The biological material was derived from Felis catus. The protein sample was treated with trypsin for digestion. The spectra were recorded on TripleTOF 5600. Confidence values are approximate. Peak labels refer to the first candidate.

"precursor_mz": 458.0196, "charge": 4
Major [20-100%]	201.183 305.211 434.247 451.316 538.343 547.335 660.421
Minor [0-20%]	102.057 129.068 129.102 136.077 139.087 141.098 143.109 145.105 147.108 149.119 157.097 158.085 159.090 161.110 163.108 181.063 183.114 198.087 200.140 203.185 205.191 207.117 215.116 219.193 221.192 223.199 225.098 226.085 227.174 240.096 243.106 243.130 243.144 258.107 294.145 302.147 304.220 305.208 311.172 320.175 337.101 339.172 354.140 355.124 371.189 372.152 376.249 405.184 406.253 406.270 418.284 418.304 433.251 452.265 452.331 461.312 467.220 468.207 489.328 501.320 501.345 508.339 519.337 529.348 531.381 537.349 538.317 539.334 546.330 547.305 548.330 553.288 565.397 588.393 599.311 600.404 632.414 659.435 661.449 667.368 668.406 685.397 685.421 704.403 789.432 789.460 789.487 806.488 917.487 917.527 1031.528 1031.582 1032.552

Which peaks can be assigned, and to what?
y1 at 451.316, y2 at 538.343, y3 at 685.421, b1 at 434.247, b2 at 547.335, b3 at 660.421, b4 at 789.460, b5 at 917.527, b6 at 1031.582, a1 at 406.253, a2 at 519.337, int. EQN-H2O at 354.140, int. LEQ at 371.189, int. EQN at 372.152, intact tag at 305.211

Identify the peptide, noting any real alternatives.
[iTRAQ8plex]-EILEQNLFSK[iTRAQ8plex]
Estimated confidence: 0.99
Also possible: none